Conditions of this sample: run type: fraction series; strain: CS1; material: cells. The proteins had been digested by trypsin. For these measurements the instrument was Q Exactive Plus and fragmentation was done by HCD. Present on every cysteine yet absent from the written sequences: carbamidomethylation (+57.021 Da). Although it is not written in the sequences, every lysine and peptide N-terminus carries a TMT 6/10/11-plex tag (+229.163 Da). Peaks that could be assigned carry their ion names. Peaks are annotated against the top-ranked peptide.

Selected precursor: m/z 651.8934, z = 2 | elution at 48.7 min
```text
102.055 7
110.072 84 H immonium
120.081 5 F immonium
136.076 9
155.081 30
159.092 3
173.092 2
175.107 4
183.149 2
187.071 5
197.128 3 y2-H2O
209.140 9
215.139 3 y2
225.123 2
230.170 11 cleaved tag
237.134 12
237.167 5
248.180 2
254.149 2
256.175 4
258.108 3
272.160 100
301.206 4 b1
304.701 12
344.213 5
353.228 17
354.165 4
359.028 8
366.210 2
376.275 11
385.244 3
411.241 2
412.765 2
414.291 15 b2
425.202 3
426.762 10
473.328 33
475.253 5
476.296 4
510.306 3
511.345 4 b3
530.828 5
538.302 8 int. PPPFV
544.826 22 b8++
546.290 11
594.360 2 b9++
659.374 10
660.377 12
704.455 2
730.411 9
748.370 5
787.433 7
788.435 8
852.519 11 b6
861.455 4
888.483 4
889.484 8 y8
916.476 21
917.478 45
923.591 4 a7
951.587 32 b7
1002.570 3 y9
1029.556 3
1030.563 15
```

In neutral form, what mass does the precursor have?
1301.772 Da, from (m/z − 1.00728) × 2.

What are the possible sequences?
ALPPPFVHVP [secure]

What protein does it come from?
DUF1499 domain-containing protein (DQK91_00925, A0A6P1ZMF7), residues 140 to 149.

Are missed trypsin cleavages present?
The peptide contains none.

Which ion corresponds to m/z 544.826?
The ion b8++ accounts for m/z 544.826: the first 8 residues (ALPPPFVH), charge 2+.

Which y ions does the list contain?
y2, y8 and y9.